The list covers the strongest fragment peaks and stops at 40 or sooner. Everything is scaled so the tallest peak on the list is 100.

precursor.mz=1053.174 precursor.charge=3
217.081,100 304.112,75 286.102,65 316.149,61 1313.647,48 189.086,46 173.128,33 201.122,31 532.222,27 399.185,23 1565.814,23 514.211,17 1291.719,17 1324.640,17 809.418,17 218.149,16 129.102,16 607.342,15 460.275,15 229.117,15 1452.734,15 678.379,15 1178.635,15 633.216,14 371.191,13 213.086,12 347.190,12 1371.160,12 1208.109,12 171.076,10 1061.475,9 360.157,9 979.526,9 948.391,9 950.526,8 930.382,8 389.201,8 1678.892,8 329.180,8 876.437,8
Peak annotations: 129.102 [y1-H2O+], 189.086 [a2+], 201.122 [y2-NH3+], 213.086 [int. DP], 217.081 [b2+], 218.149 [y2+], 286.102 [b3-H2O+], 304.112 [b3+], 316.149 [int. SLD], 329.180 [y3-H2O+], 347.190 [y3+], 399.185 [b4-H2O+], 460.275 [y4+], 514.211 [b5-H2O+], 532.222 [b5+], 607.342 [y5+], 633.216 [int. PDSSMD], 678.379 [y6+], 809.418 [y7+], 979.526 [y9+], 1313.647 [y24++], 1324.640 [y12+], 1371.160 [y25++], 1452.734 [y13+], 1565.814 [y14+], 1678.892 [y15+]
Candidates:
1. SESLDPDSSMDTTLILKDTEAVMAFLEAK 99%
Mods: none
Elemental formula: C135H221N31O51S2
Theoretical neutral mass: 3156.5094 Da
Explained intensity: 81%
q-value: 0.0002
Protein match: Centrosomal protein of 170 kDa (CEP170, Q5SW79)
Precursor neutral mass: 3156.500 Da
Order not fixed by the main ion series: S1-E2, P6-L14, D18-E20, A21-V22, A28-K29
Probable second peptide in the scan: VEMLDNLLDIEVAYSLLR (2+, m/z 1053.56): 229.117 [b2+], 360.157 [b3+], 950.526 [y8+], 1178.635 [y10+], 1291.719 [y11+]

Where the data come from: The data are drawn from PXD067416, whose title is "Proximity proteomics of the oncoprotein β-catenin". Taxonomy: Homo sapiens. Sample details: strain: HEK293T; material: cells, streptavidin pull-down of biotinylated proteins; treatment: biotin; dose: 500 µM biotin; time: 0.5 h biotin labelling; medium: DMEM with 10% fetal bovine serum. The enzyme used for digestion was trypsin. Spectra were recorded on LTQ Orbitrap Velos using HCD fragmentation.